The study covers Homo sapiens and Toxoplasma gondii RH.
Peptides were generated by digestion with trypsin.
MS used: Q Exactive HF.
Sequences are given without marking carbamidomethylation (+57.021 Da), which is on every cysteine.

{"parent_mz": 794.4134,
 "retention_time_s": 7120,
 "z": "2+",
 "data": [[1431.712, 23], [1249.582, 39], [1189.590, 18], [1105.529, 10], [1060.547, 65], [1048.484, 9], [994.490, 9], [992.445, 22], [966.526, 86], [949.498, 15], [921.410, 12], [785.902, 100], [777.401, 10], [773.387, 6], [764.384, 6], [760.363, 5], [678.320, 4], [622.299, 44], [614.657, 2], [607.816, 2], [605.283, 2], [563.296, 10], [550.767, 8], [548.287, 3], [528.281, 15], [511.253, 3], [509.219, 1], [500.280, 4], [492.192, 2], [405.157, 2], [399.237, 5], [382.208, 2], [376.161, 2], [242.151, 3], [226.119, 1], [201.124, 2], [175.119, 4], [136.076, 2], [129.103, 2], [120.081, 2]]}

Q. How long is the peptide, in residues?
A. 13 amino acid residues.

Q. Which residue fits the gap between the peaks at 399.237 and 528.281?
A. Subtraction gives 129.044, which matches the residue mass of glutamate (E) (129.043).

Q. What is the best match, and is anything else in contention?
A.
1. RLEEPLLDLSCSR	confident

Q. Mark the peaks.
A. y1 (175.119), LS internal (201.124), b3-NH3 (382.208), b3 (399.237), y3-NH3 (405.157), y4-NH3 (492.192), a4 (500.280), y4 (509.219), b4-NH3 (511.253), b4 (528.281), y5 (622.299), p-NH3++ (785.902), b8-NH3 (949.498), b8 (966.526), y9 (1060.547), y10 (1189.590), y12 (1431.712)

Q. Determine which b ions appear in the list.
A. b3, b4 and b8.

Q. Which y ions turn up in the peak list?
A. y1, y4, y5, y9, y10 and y12.